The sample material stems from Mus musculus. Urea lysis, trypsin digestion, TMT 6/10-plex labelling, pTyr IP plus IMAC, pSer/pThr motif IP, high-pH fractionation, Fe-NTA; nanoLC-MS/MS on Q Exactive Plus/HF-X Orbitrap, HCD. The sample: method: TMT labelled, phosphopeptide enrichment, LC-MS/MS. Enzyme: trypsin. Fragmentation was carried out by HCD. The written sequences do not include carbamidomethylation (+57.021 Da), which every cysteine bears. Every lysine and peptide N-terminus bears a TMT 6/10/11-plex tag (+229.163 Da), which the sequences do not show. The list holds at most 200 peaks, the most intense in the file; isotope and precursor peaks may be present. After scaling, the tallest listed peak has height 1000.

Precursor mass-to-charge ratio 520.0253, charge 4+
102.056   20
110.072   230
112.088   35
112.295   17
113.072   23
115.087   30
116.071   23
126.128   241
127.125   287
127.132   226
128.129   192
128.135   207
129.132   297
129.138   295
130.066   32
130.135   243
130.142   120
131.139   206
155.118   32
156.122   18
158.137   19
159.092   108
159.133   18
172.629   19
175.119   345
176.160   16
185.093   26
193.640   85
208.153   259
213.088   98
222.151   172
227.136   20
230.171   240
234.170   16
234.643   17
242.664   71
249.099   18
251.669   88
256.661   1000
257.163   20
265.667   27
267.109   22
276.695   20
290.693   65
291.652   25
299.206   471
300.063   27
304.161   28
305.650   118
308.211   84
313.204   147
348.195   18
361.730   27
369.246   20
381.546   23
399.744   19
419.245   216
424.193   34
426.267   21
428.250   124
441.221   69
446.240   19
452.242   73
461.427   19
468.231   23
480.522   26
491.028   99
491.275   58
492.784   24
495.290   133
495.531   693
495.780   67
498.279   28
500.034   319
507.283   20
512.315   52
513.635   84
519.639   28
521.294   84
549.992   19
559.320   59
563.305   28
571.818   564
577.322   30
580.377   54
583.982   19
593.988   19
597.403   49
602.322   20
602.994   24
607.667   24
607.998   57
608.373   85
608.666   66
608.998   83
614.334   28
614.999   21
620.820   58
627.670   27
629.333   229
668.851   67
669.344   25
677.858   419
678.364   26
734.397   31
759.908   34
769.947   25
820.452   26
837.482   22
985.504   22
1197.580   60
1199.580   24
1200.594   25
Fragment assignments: y1 +R at 175.119, y2 +E at 304.161, y3 +H at 441.221, y4 2+ +K at 399.744, y5 2+ +W at 492.784, y7 2+ +TG at 571.818, y7 3+ at 381.546, y8 2+ +D at 629.333, y9 2+ +P at 677.858, y9 3+ at 452.242, y10 2+ +L at 734.397, b1 2+ +R at 193.640, b2 2+ +G at 222.151, b3 2+ +S[+79.9663] at 305.650, b6 2+ +LPD at 468.231, y3-NH3 at 424.193, y7-NH3 2+ at 563.305, y8-NH3 2+ at 620.820, y9-H2O 2+ at 668.851, y9-NH3 2+ at 669.344, b2-NH3 at 426.267, b3-H3PO4 at 512.315, b3-H3PO4 2+ at 256.661, b4-H3PO4 2+ at 313.204, b5-H3PO4 2+ at 361.730, b6-H3PO4 at 837.482, b6-H3PO4 2+ at 419.245, b8-H3PO4 2+ at 498.279, b10-H3PO4 2+ at 769.947, precursor-H3PO4 4+ at 495.531, internal PD-CO at 185.093, internal PD at 213.088, internal HE-H2O at 249.099, internal HE at 267.109, Imm-E at 102.056, Imm-H at 110.072, Imm-R-NH3 at 112.088, Imm-W at 159.092, whole tag at 230.171, tag reporter at 126.128, tag reporter at 127.125, tag reporter at 127.132, tag reporter at 128.129, tag reporter at 128.135, tag reporter at 129.132, tag reporter at 129.138, tag reporter at 130.135, tag reporter at 130.142, tag reporter at 131.139, b3-H3PO4 2+ isotope at 257.163, precursor-H3PO4 4+ isotope at 495.780, y9 2+ isotope at 678.364
Possible peptides:
1) RGS[+79.9663]LPDTGWKHER (almost certain, 99%)
Modifications: phosphorylation on S3
Calculated mass: 2076.0672 Da
Mass error: +2.4 ppm
Share of listed intensity explained: 70%
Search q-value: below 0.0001
Taxon: Mus musculus